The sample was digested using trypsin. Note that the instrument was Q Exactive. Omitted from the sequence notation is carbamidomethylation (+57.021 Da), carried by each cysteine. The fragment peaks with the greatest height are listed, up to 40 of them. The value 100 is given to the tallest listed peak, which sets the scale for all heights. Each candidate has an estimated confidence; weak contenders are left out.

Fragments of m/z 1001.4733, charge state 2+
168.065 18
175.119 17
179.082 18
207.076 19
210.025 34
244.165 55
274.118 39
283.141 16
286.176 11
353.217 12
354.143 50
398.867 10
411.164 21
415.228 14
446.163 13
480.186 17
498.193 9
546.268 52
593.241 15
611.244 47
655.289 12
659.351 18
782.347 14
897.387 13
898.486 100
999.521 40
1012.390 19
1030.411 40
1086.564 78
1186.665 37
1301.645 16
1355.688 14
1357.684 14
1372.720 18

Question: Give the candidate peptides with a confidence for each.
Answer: [+43.0058]-YFGSFGDVSTPAAIMGNPK
Confidence in the match: 90%

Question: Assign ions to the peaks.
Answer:
244.165 → y2+
415.228 → y4+
546.268 → y5+
659.351 → y6+
898.486 → y9+
999.521 → y10+
1086.564 → y11+
1357.684 → y14+
207.076 → b1+
354.143 → b2+
411.164 → b3+
498.193 → b4+
480.186 → b4-H2O+
179.082 → a1+
353.217 → internal PAAI

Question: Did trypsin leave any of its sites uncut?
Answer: No missed sites.

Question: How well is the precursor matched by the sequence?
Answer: Since the calculated m/z is 1001.4724, the error works out to +0.9 ppm.